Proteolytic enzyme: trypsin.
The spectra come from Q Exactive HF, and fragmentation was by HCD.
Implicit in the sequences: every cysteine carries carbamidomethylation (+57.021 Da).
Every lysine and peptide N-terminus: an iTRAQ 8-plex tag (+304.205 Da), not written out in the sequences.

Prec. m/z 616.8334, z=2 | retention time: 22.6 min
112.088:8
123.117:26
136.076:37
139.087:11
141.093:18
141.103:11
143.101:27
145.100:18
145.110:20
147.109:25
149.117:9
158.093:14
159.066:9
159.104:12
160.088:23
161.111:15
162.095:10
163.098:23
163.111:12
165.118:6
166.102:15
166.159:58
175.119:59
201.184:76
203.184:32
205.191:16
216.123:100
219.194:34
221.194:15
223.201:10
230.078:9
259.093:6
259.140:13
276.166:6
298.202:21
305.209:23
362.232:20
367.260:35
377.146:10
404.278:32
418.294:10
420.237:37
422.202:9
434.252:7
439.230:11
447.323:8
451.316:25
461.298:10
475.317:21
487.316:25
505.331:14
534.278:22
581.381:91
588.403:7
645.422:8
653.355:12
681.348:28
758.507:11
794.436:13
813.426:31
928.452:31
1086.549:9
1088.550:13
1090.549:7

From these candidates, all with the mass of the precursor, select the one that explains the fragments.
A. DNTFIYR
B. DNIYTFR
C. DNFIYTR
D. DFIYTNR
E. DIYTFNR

Candidate C. Matching b and y ions: 4 for A, 4 for B, 8 for C, 3 for D and 3 for E.

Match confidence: high
Fragment assignments: 112.088 -> imm. R-17 | 136.076 -> imm. Y | 158.093 -> y1-17 | 175.119 -> y1 | 259.140 -> y2-17 | 276.166 -> y2 | 420.237 -> b1 | 422.202 -> y3-17 | 439.230 -> y3 | 534.278 -> b2 | 653.355 -> a3 | 681.348 -> b3 | 794.436 -> b4 | 813.426 -> y6